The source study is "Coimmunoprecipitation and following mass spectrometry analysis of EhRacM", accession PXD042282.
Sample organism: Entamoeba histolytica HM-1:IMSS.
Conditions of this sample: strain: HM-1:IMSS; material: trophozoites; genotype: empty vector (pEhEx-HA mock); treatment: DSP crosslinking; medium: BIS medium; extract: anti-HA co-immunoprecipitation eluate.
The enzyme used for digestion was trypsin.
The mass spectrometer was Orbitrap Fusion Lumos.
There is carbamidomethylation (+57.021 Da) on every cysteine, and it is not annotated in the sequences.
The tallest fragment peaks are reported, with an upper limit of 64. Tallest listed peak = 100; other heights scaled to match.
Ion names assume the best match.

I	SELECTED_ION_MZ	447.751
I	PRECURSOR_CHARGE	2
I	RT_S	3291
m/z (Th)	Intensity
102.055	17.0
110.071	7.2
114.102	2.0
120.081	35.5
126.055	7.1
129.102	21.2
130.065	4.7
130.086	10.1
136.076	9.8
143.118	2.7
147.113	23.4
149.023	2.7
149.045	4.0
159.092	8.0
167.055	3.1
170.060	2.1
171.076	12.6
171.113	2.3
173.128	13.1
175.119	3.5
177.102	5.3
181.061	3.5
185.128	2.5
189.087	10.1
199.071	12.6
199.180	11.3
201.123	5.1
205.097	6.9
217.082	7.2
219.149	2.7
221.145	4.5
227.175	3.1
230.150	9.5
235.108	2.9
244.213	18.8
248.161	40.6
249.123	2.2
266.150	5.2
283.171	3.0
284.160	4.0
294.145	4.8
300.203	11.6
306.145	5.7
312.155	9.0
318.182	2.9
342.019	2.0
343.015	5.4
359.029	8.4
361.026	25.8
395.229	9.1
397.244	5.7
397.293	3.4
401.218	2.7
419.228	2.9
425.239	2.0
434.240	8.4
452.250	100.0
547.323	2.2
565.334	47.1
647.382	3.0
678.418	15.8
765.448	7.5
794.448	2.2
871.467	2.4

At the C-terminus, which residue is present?
K, lysine.

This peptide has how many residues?
Its length is 8 residues.

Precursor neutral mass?
Taking the proton mass 1.00728 off the m/z and then multiplying by 2 gives 893.487 Da.

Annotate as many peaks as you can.
y1 147.113, y2 248.161, y3 395.229, y4 452.250, y5 565.334, y5^2 283.171, y6 678.418, y7 765.448, b2 217.082, y1-H2O 129.102, y1-NH3 130.086, y2-H2O 230.150, y4-H2O 434.240, y5-H2O 547.323, b2-H2O 199.071, b3-H2O 312.155, b4-H2O 425.239, a1 102.055, a2 189.087, internal IG-CO 143.118, internal IG 171.113, internal SL-CO 173.128, internal GF-CO 177.102, internal LI-CO 199.180, internal SL 201.123, internal GF 205.097, internal LI 227.175, internal FT 249.123, internal GFT 306.145, internal IGF 318.182, internal IGFT 419.228, imm(F) 120.081

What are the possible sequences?
- ESLIGFTK (confidence 0.99)

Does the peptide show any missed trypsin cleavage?
None present.

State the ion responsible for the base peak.
Identity of m/z 452.250: y4 - the last 4 residues (GFTK), charge 1+.